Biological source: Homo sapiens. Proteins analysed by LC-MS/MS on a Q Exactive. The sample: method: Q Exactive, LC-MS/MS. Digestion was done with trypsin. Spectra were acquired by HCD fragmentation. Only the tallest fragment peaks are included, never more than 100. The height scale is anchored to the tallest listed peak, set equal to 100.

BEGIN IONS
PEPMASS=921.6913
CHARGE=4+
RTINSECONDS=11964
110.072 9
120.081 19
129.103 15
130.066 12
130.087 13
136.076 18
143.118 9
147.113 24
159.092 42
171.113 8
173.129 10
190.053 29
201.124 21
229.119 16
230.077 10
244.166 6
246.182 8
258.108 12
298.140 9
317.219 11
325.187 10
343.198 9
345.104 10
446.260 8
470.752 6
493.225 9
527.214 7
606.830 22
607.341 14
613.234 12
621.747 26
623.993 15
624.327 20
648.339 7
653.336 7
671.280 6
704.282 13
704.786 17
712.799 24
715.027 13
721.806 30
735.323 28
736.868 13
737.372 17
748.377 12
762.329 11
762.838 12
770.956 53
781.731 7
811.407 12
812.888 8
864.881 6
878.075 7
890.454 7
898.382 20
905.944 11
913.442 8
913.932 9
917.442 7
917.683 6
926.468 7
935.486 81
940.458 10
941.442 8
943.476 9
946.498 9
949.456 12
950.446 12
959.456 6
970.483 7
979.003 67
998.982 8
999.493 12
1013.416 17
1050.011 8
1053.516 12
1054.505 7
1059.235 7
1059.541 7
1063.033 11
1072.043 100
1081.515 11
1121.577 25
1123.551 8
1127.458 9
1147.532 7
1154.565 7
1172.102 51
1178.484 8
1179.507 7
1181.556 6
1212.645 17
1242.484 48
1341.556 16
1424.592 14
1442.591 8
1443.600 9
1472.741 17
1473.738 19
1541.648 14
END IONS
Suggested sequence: (ac)-M(ox)FRNQYDNDVTVWSPQGRIHQIEYAMEAVK
How sure: 0.99
Mods: acetylation on the N-terminus and oxidation on M1
Chemical formula: C162H243N45O50S2
Monoisotopic mass: 3682.7297 Da
Mass error: +1.7 ppm
Backbone bonds with an ion: 18 of 29
From protein: Proteasome subunit alpha type-1 (PSMA1, P25786)
Residues: 1-30
Protein's organism: Homo sapiens
Annotation: y18++ at 1072.043, y16++ at 935.486, y17++ at 979.003, y20++ at 1172.102, b9 at 1242.484, immonium W at 159.092, b11++ at 721.806, b1 at 190.053, b5 at 735.323, b9++ at 621.747, y19++ at 1121.577, b11-H2O++ at 712.799, y1 at 147.113, internal VT at 201.124, y16+++ isotope at 624.327, b6 at 898.382, immonium F at 120.081, immonium Y at 136.076, b7 at 1013.416, b10 at 1341.556, y16+++ at 623.993, y1-H2O at 129.103, b11-H2O at 1424.592, y1-NH3 at 130.087, y18+++ at 715.027, y7 at 811.407, b9-NH3++ at 613.234, b12-H2O++ at 762.329, y18-H2O++ at 1063.033, y3 at 317.219, internal VT-CO at 173.129, internal DND at 345.104, internal DN at 230.077, b11 isotope at 1443.600, immonium H at 110.072, b8 at 1127.458, b3 at 493.225, internal AV-CO at 143.118, b11 at 1442.591, y4 at 446.260, b9-CH4SO at 1178.484, internal AV at 171.113, y2 at 246.182, precursor-NH3++++ at 917.442, y17-NH3++ at 970.483, y20+++ at 781.731, y6 at 648.339, b10++ at 671.280